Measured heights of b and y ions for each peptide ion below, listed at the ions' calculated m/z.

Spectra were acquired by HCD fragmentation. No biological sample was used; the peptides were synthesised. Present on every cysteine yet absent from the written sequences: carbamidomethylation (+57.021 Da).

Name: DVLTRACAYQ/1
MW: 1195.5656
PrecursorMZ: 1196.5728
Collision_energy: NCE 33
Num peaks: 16
147.0764 9 y1
215.1026 16 b2
310.1397 17 y2
328.1867 14 b3
381.1768 7 y3
429.2344 11 b4
541.2075 5 y4
585.3355 29 b5
612.2446 7 y5
656.3726 6 b6
768.3458 9 y6
816.4033 7 b7
869.3934 8 y7
887.4404 5 b8
1050.5037 28 b9
1081.5459 100 y9

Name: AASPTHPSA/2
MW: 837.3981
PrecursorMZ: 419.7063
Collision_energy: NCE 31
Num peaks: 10
143.0815 100 b2
177.0870 10 y2
230.1135 12 b3
274.1397 92 y3
305.1532 53 y6^2
375.1825 10 b8^2
411.1987 19 y4
512.2463 13 y5
609.2991 55 y6
696.3311 48 y7

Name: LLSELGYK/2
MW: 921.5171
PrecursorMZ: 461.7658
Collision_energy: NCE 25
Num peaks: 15
147.1128 1 y1
227.1754 22 b2
310.1761 1 y2
314.2074 1 b3
348.6818 1 y6^2
367.1976 4 y3
405.2238 2 y7^2
443.2500 1 b4
480.2816 5 y4
556.3341 1 b5
609.3243 3 y5
613.3555 1 b6
696.3563 100 y6
776.4189 1 b7
809.4404 19 y7

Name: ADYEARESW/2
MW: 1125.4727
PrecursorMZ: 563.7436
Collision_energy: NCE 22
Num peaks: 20
187.0713 33 b2
205.0972 43 y1
292.1292 18 y2
350.1347 20 b3
389.1799 1 y6^2
418.1827 1 b7^2
421.1718 4 y3
461.6987 15 b8^2
470.7116 100 y7^2
479.1772 18 b4
528.2251 8 y8^2
550.2144 6 b5
577.2729 22 y4
648.3100 75 y5
706.3155 9 b6
777.3526 58 y6
835.3581 16 b7
922.3901 49 b8
940.4159 50 y7
1055.4429 8 y8

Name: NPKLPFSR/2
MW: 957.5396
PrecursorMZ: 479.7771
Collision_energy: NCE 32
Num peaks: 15
175.1190 6 y1
212.1030 4 b2
253.6397 3 y4^2
262.1510 1 y2
310.1818 1 y5^2
340.1979 7 b3
374.2292 9 y6^2
409.2194 2 y3
422.7556 40 y7^2
453.2820 9 b4
506.2722 100 y4
619.3562 57 y5
747.4512 19 y6
784.4352 1 b7
844.5040 5 y7

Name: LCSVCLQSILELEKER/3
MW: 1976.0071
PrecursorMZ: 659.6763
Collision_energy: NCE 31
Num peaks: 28
175.1190 11 y1
274.1220 67 b2
304.1616 8 y2
337.6952 1 y5^2
361.1540 12 b3
432.2565 16 y3
458.7585 7 y7^2
460.2224 10 b4
515.3006 3 y8^2
558.8166 13 y9^2
561.2991 23 y4
620.2531 5 b5
622.8459 14 y10^2
674.3832 27 y5
679.3879 25 y11^2
733.3372 1 b6
759.4033 72 y12^2
803.4258 48 y6
808.9374 22 y13^2
852.4535 100 y14^2
916.5098 81 y7
932.4688 36 y15^2
948.4277 2 b8
1029.5939 21 y8
1116.6259 61 y9
1244.6844 33 y10
1357.7686 12 y11
1517.7992 6 y12

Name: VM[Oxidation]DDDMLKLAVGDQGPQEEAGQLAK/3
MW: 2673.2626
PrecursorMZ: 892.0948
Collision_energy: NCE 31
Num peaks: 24
147.1128 52 y1
218.1499 54 y2
247.1111 36 b2
294.1792 15 y6^2
331.2340 29 y3
516.3140 41 y5
535.7775 58 y10^2
539.2514 19 b9^2
587.3511 55 y6
592.1919 22 b5
628.3175 13 y12^2
716.3937 66 y7
802.8683 15 b15^2
845.4363 78 y8
973.4949 38 y9
1070.5476 92 y10
1077.4955 14 b9
1127.5691 100 y11
1148.5326 43 b10
1214.5867 21 y23^2
1255.6277 16 y12
1427.6761 47 y14
1526.7445 16 y15
1597.7816 18 y16

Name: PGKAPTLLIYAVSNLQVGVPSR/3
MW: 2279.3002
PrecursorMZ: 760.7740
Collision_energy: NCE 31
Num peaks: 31
155.0815 3 b2
175.1190 27 y1
283.1765 18 b3
333.2027 5 b7^2
354.2136 17 b4
359.2037 100 y3
389.7447 23 b8^2
446.2867 12 b9^2
458.2722 16 y4
515.2936 77 y5
527.8184 13 b10^2
552.3140 5 b6
563.3370 16 b11^2
614.3621 64 y6
656.3872 6 b13^2
665.3981 20 b7
713.4086 10 b14^2
742.4206 73 y7
769.9507 8 b15^2
778.4822 40 b8
855.5047 25 y8
891.5662 28 b9
969.5476 25 y9
1054.6295 6 b10
1056.5796 74 y10
1125.6666 15 b11
1155.6481 26 y11
1224.7351 6 b12
1226.6852 21 y12
1311.7671 5 b13
1389.7485 16 y13

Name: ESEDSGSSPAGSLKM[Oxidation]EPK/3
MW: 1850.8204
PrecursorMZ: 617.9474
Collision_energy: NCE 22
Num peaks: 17
147.1128 1 y1
217.0819 7 b2
244.1656 3 y2
346.1245 3 b3
424.7310 1 y7^2
453.2417 2 y8^2
461.1514 2 b4
488.7602 1 y9^2
537.2866 16 y10^2
548.1835 2 b5
580.8026 26 y11^2
624.3187 29 y12^2
652.8294 100 y13^2
696.3454 59 y14^2
753.8589 48 y15^2
818.3802 19 y16^2
861.8962 4 y17^2

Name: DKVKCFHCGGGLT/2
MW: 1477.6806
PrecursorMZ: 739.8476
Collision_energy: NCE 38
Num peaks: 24
120.0655 17 y1
233.1496 8 y2
244.1292 100 b2
343.1976 79 b3
458.2289 8 b7^2
471.2926 6 b4
538.2442 5 b8^2
564.2446 11 y6
566.7549 8 b9^2
568.7524 2 y10^2
595.2657 8 b10^2
623.7764 28 b11^2
631.3232 3 b5
680.3185 7 b12^2
682.3341 2 y12^2
701.3035 38 y7
778.3916 5 b6
848.3719 12 y8
915.4506 17 b7
1008.4026 15 y9
1075.4812 3 b8
1136.4976 24 y10
1235.5659 10 y11
1246.5455 5 b11